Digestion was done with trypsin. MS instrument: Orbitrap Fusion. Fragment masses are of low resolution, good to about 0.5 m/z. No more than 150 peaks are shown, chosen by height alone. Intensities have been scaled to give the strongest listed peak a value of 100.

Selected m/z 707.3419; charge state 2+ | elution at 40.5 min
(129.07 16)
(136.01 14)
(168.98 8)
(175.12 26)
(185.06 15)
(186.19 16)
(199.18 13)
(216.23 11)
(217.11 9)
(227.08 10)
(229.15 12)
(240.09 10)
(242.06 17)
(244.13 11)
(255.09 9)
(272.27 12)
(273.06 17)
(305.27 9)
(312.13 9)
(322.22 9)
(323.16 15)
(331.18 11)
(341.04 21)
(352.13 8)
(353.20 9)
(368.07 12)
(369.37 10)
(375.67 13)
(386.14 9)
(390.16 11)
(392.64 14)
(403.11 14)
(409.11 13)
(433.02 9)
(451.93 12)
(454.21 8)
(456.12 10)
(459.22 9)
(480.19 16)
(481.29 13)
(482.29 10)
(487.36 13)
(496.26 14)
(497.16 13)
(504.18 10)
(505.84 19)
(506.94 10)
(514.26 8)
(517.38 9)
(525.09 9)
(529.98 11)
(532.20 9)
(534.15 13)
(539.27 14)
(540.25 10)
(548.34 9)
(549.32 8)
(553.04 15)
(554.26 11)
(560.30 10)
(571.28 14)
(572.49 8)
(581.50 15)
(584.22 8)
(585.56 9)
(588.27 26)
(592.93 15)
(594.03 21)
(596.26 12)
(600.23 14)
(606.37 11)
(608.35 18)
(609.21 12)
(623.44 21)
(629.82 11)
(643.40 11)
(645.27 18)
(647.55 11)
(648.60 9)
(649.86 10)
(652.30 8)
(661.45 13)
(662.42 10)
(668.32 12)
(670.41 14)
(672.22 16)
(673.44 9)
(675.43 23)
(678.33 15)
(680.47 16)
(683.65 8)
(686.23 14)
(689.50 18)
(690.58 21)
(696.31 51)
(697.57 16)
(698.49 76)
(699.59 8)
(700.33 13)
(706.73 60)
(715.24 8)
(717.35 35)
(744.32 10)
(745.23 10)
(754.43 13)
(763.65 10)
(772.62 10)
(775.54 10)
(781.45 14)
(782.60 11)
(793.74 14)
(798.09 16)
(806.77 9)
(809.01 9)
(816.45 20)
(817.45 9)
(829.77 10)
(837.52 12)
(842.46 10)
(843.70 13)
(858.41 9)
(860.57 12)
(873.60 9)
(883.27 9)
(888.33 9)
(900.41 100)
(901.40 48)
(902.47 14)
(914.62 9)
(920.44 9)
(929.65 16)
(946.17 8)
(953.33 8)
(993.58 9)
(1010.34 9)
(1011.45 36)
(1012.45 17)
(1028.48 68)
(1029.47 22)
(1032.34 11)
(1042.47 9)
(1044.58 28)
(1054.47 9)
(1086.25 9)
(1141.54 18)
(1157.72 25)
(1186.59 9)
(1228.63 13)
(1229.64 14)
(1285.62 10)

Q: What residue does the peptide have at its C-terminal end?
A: It is arginine (R).

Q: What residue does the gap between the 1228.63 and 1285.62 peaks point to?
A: They sit 56.99 apart, and that matches glycine (G) (residue mass 57.02).

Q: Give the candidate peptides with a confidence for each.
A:
* QGSIQGFSEASFR	confident, 99%

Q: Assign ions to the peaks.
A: b2-NH3 = 168.98; y1 = 175.12; b3-H2O = 255.09; b3 = 273.06; y2 = 322.22; b4 = 386.14; y3 = 409.11; y4 = 480.19; b5-H2O = 496.26; b5 = 514.26; b6 = 571.28; y6-H2O = 678.33; y6 = 696.31; parent-H2O++ = 698.49; b7-H2O = 700.33; y8 = 900.41; y8 13C = 901.40; y9-NH3 = 1011.45; y9-NH3 13C = 1012.45; y9 = 1028.48; y9 13C = 1029.47; y10 = 1141.54; y11 = 1228.63; y12 = 1285.62